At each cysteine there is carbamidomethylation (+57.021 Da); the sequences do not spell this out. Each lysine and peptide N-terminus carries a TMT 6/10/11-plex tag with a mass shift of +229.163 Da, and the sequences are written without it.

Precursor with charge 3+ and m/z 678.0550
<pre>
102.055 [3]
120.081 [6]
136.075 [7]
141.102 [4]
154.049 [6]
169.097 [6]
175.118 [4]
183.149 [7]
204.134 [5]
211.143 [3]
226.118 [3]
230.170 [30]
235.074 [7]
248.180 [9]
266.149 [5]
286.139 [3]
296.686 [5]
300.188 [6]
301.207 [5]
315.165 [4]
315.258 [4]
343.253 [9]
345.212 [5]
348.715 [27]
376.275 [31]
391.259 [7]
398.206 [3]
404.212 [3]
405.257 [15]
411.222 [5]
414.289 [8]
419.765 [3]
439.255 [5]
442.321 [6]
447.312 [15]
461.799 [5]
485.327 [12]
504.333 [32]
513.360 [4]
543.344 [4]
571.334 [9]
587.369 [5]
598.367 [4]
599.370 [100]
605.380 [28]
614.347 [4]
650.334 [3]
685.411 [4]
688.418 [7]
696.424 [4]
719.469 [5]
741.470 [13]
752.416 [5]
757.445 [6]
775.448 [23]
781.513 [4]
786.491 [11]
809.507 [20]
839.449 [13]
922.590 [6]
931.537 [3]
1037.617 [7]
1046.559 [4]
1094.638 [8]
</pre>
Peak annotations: 183.149: internal PL-CO, 211.143: internal PL, 230.170: whole tag, 235.074: internal SM[+15.9949], 286.139: internal LDG, 301.207: b1, 376.275: y1, 411.222: y6-H2O^2, 414.289: b2, 439.255: internal PLLD, 447.312: y2, 485.327: b3, 504.333: y3, 587.369: y4-H2O, 599.370: b4, 605.380: y4, 688.418: y5-CH4SO, 696.424: b5, 752.416: y5, 775.448: y6-CH4SO, 781.513: a6, 809.507: b6, 839.449: y6, 922.590: b7, 931.537: y8-CH4SO, 1037.617: b8, 1046.559: y9-CH4SO, 1094.638: b9
Hits:
1. AIANPLLDGVSM[+15.9949]TGAK | 0.99
Modified residues: oxidation on M12
Chemical formula: C83[13C]8H156N20[15N]2O27S
Calculated mass: 2031.1440 Da
Explained intensity: 64%
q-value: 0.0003
Organism: Qipengyuania flava
Order taken from the database: none

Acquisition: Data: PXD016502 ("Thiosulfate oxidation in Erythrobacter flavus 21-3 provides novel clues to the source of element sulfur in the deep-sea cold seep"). Species of origin: Qipengyuania flava. Cleavage enzyme: trypsin. Peptides were fragmented with HCD and the spectra were recorded on Q Exactive Plus.